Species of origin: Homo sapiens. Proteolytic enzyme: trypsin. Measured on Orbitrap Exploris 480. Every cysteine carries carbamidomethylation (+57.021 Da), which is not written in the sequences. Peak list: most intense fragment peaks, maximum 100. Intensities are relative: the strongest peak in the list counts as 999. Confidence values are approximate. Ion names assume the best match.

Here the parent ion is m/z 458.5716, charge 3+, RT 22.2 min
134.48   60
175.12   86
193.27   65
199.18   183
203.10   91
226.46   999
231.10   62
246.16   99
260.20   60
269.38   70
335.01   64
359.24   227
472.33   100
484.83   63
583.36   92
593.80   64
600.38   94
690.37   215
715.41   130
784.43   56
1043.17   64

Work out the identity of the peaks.
y3 = 359.24 | y6 = 715.41 | y4 = 472.33 | y2 = 246.16 | y5 = 600.38 | y5-NH3 = 583.36 | a2 = 203.10 | y1 = 175.12 | b2 = 231.10

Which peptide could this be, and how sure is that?
TEQQTADQLLAR, confident

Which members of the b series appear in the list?
b2.

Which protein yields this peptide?
Laminin subunit gamma-1 (LAMC1, P11047), residues 1330 to 1341.

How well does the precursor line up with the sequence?
By calculation the m/z is 458.5722, which means an error of -1.2 ppm.